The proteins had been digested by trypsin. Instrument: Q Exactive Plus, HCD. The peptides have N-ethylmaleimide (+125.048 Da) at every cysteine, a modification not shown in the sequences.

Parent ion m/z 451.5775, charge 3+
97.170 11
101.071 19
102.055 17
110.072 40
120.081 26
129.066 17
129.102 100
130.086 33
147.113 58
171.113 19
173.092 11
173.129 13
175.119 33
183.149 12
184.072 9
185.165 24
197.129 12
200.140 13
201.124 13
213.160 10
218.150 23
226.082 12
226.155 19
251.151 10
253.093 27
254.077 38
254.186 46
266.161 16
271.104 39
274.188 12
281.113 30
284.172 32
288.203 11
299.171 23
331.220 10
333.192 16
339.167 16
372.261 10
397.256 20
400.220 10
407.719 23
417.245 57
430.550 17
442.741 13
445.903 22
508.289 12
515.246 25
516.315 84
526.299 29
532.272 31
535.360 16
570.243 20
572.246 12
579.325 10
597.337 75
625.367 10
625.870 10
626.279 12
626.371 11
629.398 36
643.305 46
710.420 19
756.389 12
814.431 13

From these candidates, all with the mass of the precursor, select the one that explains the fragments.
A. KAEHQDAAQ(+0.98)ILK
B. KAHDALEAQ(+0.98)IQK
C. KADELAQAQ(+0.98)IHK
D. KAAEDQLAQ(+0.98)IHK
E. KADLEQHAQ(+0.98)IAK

Result: D, KAAEDQLAQ(+0.98)IHK.

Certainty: 0.99
Annotation: 147.113 y1 | 284.172 y2 | 397.256 y3 | 526.299 y4 | 597.337 y5 | 299.171 y5++ | 710.420 y6 | 200.140 b2 | 400.220 b4 | 515.246 b5 | 643.305 b6 | 756.389 b7 | 129.102 y1-H2O | 130.086 y1-NH3 | 266.161 y2-H2O | 508.289 y4-H2O | 626.279 b6-NH3 | 445.903 p-NH3+++ | 101.071 immonium Q | 102.055 immonium E | 110.072 immonium H